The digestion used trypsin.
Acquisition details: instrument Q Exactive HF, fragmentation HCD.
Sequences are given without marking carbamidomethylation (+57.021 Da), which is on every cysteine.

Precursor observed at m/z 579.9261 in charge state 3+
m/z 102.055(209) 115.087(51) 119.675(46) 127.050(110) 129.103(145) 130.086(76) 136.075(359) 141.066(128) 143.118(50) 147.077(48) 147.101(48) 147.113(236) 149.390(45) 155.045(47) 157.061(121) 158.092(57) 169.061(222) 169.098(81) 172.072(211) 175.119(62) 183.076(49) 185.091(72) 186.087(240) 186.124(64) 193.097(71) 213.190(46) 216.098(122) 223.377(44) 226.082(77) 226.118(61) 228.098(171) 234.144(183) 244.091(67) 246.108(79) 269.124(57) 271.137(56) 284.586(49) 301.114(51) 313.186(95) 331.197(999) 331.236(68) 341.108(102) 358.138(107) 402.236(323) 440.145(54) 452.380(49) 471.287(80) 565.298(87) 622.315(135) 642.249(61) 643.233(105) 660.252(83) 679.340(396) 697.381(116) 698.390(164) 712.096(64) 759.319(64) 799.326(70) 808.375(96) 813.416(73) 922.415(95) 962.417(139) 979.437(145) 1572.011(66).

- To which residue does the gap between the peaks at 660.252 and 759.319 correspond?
  That is a gap of 99.067, so it matches valine (V) (residue mass 99.068).

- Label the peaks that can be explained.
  {"y1": 147.11, "y2": 234.14, "y3": 331.20, "y4": 402.24, "y5": 565.30, "y6": 622.32, "y7": 679.34, "y8": 808.38, "y9": 922.42, "y10": 979.44, "b2": 186.09, "b4": 358.14, "b7": 660.25, "b8": 759.32, "y1-H2O": 129.10, "y1-NH3": 130.09, "y3-H2O": 313.19, "y10-NH3": 962.42, "b2-NH3": 169.06, "b3-NH3": 226.08, "b4-NH3": 341.11, "b7-H2O": 642.25, "b7-NH3": 643.23, "b9-NH3": 799.33, "a2": 158.09, "AP internal": 169.10, "NG internal": 172.07, "PS internal": 185.09, "TN internal": 216.10, "NE internal": 244.09, "NVG internal": 271.14, "GNE internal": 301.11, "imm(E)": 102.06, "imm(Y)": 136.08}

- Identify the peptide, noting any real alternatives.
  ANGDSTNVGNEGGYAPSK
Match confidence: secure

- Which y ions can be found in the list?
  y1, y2, y3, y4, y5, y6, y7, y8, y9 and y10.

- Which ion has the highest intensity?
  m/z 331.197 is identified as y3, representing the last 3 residues (PSK), charge 1+.

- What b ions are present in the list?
  b2, b4, b7 and b8.